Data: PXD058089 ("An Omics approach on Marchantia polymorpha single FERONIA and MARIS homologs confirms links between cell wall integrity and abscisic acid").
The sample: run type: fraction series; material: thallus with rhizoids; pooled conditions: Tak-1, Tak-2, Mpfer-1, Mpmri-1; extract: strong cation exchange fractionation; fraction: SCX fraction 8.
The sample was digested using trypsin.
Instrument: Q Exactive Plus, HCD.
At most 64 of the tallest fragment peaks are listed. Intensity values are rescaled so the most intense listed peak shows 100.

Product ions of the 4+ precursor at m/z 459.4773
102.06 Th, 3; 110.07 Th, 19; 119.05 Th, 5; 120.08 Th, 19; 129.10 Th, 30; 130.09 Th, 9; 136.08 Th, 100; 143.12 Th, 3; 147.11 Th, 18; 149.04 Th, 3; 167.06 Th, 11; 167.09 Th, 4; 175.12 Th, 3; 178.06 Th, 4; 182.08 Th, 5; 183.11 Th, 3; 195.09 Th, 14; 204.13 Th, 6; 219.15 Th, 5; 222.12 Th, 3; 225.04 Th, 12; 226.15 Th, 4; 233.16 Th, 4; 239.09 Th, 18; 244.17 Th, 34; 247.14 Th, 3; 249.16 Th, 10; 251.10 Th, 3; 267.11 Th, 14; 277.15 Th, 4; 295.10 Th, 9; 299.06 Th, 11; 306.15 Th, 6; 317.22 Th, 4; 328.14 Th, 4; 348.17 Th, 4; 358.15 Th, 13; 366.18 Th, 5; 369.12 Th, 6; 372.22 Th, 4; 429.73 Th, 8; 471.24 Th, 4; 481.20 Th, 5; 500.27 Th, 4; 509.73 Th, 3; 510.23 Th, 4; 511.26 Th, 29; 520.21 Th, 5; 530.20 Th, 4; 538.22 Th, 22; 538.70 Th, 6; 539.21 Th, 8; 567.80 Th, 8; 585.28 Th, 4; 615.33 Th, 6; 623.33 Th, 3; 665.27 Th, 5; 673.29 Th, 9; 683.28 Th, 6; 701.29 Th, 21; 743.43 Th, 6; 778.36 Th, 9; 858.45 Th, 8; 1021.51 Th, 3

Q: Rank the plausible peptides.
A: HEVDGYIYDKEEIPK (99%)

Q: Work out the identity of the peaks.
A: immonium Y = 136.08; y2 = 244.17; y1-H2O = 129.10; y8²⁺ = 511.26; b5 = 538.22; b6 = 701.29; immonium H = 110.07; y1 = 147.11; b2 = 267.11; internal YI-CO = 249.16; y1-NH3 = 130.09; a6 = 673.29; y7²⁺ = 429.73; y9²⁺ = 567.80; y7 = 858.45; y5 = 615.33; b6-H2O = 683.28; y6 = 743.43; b3 = 366.18; b4 = 481.20; b5-H2O = 520.21; y2-H2O = 226.15; b3-H2O = 348.17; internal KEEI = 500.27; y6²⁺ = 372.22; internal YI = 277.15; a5 = 510.23; immonium E = 102.06; y8 = 1021.51